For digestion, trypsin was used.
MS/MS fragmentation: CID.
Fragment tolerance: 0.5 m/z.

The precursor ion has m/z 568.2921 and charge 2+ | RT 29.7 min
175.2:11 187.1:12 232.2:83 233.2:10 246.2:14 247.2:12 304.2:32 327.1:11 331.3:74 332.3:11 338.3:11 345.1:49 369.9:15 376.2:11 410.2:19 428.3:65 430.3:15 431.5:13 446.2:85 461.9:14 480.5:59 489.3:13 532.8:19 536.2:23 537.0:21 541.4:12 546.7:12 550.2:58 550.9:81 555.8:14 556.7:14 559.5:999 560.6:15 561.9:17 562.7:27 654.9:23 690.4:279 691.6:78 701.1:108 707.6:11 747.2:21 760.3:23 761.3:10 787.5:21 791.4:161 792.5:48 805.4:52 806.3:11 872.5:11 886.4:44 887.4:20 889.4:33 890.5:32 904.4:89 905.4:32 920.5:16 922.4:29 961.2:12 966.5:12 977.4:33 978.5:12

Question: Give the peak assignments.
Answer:
559.5	p-H2O 2+
690.4	y6
791.4	y7
904.4	b9
446.2	b5
232.2	y2
331.3	y3
428.3	b5-H2O
805.4	b8
345.1	b4
792.5	y7 isotope
886.4	b9-H2O
977.4	y9
905.4	b9 isotope
787.5	b8-H2O
887.4	b9-H2O isotope
978.5	y9 isotope
806.3	b8 isotope

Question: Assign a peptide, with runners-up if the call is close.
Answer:
1. ASGETPYVVGR (99%)

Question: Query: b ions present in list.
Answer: b4, b5, b8 and b9.

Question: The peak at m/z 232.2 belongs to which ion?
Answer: The peak at m/z 232.2 is y2: the last 2 residues (GR), charge 1+.